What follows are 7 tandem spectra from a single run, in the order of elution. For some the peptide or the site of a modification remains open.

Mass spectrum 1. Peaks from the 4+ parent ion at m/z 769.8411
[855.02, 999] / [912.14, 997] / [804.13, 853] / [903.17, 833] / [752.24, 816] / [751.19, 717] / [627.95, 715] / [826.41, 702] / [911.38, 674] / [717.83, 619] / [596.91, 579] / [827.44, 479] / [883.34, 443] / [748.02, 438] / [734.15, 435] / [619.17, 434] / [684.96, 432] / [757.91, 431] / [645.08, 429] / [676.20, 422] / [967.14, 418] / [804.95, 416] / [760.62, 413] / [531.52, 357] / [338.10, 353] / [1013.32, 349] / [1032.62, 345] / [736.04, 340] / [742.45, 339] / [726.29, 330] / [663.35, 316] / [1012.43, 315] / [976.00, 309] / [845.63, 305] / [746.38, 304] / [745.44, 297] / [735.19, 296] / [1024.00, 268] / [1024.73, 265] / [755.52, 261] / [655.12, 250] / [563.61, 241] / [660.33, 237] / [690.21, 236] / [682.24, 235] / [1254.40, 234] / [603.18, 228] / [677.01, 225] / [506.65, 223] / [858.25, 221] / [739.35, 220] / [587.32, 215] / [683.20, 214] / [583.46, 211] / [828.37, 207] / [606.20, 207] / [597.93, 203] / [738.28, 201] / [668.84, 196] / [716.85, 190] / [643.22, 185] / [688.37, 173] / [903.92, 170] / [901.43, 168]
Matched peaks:
- 804.13: y15++
- 911.38: y17++ +NT
- 1032.62: y19++ +NQ
- 606.20: b5
- 663.35: b6 +G
- 826.41: b7 +Y
- 883.34: b8 +G
- 1012.43: b9 +E
- 506.65: b9++
- 563.61: b10++ +N
- 1254.40: b11 +Q
- 627.95: b11++
- 684.96: b12++ +N
- 827.44: b7 isotope
Top hit: RYGNDGYGENQNTGGNWMTSEPGSDRGR via the M+1 peak
Certainty: medium, 80%
Lower-ranked matches: RYGNDGYGENQNTGGN[+0.9840]WMTSEPGSDRGR [very low, 5%]
The extra dalton could be deamidation or an isotope peak.

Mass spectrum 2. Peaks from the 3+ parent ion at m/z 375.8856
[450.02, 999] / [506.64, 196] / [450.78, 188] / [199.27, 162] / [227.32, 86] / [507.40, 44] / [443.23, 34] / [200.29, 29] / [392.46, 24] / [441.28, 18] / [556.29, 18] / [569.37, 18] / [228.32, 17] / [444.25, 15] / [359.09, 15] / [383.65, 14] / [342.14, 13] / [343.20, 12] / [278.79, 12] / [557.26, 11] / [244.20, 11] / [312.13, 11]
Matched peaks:
- 443.23: y3 +MHR
- 392.46: y6++ +QVL
- 450.02: y7++ +D
- 506.64: y8++ +I
- 569.37: b5
- 199.27: a2
Top hit: LIDQVLMHR via the M+1 peak
Certainty: high, 99%

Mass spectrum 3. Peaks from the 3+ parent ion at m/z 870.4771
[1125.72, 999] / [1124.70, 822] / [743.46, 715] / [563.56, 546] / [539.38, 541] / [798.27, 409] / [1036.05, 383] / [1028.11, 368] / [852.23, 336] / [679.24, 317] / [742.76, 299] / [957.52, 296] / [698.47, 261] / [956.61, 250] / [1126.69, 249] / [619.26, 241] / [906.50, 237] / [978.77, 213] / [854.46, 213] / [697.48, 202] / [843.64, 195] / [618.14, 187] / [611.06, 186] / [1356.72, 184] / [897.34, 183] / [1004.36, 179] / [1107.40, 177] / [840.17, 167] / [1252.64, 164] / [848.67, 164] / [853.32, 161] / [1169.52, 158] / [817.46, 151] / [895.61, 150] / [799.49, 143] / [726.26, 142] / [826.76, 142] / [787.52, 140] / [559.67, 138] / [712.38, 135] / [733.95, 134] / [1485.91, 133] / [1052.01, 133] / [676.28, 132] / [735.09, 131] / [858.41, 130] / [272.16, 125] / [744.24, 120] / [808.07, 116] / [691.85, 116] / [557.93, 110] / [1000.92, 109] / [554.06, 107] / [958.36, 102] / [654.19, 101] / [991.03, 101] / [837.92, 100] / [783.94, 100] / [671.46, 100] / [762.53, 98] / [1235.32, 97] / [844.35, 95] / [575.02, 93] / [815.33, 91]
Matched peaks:
- 272.16: y2 +PR
- 539.38: y5 +PAV
- 697.48: y7 +SA
- 956.61: y10 +SAT
- 1124.70: y12 +PA
- 1252.64: y13 +Q
- 848.67: y17++
- 1125.72: y22++
- 1356.72: b12
- 679.24: b12++
- 698.47: b6-NH3
- 895.61: b8-H2O
- 991.03: b19-H2O++
- 733.95: y15++ or b13-H2O++
Top hit: TEKPMKVVDNTLQPASATSAPAVPR via the M+1 peak
Certainty: low, 55%
Lower-ranked matches: TEKPMKVVDN[+0.9840]TLQPASATSAPAVPR [very low, 35%]
The extra dalton could be deamidation or an isotope peak.

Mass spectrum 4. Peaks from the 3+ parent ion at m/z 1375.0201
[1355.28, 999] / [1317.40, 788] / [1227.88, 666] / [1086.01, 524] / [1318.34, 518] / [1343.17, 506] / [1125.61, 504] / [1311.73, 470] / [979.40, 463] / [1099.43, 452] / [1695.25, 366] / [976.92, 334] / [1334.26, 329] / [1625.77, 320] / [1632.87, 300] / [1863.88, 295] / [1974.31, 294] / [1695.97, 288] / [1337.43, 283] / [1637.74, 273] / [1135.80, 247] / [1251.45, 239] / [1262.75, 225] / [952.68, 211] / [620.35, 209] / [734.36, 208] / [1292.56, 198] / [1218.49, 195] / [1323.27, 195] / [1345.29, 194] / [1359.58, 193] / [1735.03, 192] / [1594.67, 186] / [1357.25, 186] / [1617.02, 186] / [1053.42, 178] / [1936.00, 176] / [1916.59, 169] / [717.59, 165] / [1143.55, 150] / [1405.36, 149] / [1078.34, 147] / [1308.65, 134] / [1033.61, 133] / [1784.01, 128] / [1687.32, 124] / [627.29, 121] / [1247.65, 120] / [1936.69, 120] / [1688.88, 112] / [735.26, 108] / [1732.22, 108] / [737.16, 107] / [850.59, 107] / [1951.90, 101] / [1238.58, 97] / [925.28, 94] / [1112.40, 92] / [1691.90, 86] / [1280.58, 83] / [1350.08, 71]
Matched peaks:
- 620.35: y6
- 734.36: y7 +N
- 1359.58: y13
- 1951.90: y19
- 976.92: y19++
- 1218.49: y23++
- 1311.73: y25++ +EG
- 627.29: b6
- 979.40: b18++
- 1086.01: b20++ +VD
- 1637.74: b31++
- 1695.25: b32++ +D
- 1974.31: b38++
- 1308.65: b25-H2O++
- 735.26: y7 isotope
Top hit: ANAVRDVLVNEYGVEGNRVDSVGYGESRPVADNATESGR via the M+1 peak
Certainty: medium, 80%

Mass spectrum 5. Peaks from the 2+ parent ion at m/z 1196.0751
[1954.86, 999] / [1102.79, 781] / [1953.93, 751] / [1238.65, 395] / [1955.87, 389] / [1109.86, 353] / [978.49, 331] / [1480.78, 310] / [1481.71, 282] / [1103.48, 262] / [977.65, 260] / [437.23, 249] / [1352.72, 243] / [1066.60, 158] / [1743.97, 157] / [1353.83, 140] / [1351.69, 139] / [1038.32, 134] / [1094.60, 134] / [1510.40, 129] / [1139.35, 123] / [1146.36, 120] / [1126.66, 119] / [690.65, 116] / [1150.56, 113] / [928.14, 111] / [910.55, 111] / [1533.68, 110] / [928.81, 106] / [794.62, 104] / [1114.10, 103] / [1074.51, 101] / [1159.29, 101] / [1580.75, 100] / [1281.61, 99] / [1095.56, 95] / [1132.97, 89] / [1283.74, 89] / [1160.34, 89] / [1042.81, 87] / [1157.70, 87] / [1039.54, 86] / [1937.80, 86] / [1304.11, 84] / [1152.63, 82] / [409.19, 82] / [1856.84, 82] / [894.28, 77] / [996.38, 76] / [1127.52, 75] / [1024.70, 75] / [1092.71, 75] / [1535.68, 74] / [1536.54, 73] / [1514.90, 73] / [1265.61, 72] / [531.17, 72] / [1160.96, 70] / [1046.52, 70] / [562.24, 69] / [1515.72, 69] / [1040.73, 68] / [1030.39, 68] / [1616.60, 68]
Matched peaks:
- 1238.65: y11
- 1351.69: y12 +I
- 1480.78: y13 +E
- 1856.84: y16 +NYV
- 1953.93: y17 +P
- 977.65: y17++
- 1102.79: y19++ +IH
- 437.23: b4
- 910.55: b8
- 1039.54: b9 +E
- 1152.63: b10 +I
- 1281.61: b11 +E
- 1352.72: b12 +A
- 409.19: a4
- 1040.73: b9 isotope
- 1353.83: b12 isotope
- 1481.71: y13 isotope
- 1954.86: y17 isotope
Top hit: ADIHPNYVEIEATC[+57.0215]SC[+57.0215]GNVIK via the M+1 peak
Certainty: high, 99%

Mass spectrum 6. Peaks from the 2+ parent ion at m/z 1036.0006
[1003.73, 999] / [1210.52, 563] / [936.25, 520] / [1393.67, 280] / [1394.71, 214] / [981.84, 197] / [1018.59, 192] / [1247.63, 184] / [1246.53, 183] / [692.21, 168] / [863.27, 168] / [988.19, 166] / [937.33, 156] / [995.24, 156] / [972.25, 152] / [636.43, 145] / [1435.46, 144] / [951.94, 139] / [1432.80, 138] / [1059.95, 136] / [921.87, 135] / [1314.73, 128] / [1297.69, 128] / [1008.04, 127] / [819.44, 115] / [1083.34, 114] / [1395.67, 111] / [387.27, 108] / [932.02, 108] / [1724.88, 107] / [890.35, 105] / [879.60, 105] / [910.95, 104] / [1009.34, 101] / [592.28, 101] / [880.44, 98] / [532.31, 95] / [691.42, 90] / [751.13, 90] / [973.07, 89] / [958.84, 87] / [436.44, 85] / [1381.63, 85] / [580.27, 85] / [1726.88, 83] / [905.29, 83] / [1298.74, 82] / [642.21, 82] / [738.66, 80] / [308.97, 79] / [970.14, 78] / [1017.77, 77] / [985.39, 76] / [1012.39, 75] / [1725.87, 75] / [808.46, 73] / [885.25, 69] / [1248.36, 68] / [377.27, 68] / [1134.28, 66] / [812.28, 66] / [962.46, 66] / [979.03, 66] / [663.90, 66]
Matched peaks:
- 636.43: y5
- 751.13: y6 +D
- 879.60: y8 +GA
- 936.25: y9 +G
- 1083.34: y10 +F
- 1246.53: y11 +Y
- 1393.67: y12 +F
- 1134.28: b9
- 1248.36: b11 +GG
- 962.46: b17++
- 970.14: b8-NH3
- 937.33: y9 isotope
- 1394.71: y12 isotope
Top hit: AQFSNEFYFGGADYKPTK via the M+1 peak
Certainty: medium, 75%
Lower-ranked matches: AQFSN[+0.9840]EFYFGGADYKPTK [very low, 20%]
The extra dalton could be deamidation or an isotope peak.

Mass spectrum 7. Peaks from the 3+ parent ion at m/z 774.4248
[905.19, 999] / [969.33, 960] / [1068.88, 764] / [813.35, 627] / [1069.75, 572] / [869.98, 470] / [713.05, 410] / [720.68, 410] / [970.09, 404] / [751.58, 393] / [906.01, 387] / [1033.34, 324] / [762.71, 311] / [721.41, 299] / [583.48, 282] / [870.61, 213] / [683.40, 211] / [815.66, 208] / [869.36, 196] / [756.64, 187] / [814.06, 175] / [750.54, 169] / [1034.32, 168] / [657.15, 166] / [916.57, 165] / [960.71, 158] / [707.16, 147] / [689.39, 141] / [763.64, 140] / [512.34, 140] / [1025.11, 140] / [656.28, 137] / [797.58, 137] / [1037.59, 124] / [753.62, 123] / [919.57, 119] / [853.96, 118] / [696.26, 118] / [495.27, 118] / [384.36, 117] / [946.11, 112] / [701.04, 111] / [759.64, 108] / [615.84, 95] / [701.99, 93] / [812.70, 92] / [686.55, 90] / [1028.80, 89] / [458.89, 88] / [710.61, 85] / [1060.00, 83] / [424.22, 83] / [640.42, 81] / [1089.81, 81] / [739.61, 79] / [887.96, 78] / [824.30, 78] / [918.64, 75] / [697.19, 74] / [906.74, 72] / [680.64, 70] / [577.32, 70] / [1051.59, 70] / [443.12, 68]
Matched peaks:
- 443.12: y4
- 577.32: y11++
- 656.28: y13++ +SA
- 720.68: y14++ +E
- 813.35: y16++ +AL
- 869.36: y17++ +L
- 905.19: y18++ +A
- 969.33: y19++ +Q
- 1033.34: y20++ +Q
- 1068.88: y21++ +A
- 713.05: y21+++
- 512.34: b5
- 583.48: b6 +A
- 696.26: b7 +L
- 495.27: b5-NH3
- 824.30: b17-H2O++
- 384.36: b4 or b8++
- 750.54: y22+++ or b8-NH3
Top hit: ALAQQALALESAGAVRDLVGETH via the M+1 peak
Certainty: fairly high, 95%

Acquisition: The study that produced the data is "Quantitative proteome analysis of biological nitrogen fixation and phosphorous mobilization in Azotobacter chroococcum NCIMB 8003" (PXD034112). Sample details: organism: Azotobacter chroococcum; strain: NCIMB 8003; material: cells. The proteins underwent trypsin digestion. Acquisition details: instrument Orbitrap Fusion, fragmentation CID. MS2 resolution: low (0.5 m/z tolerance).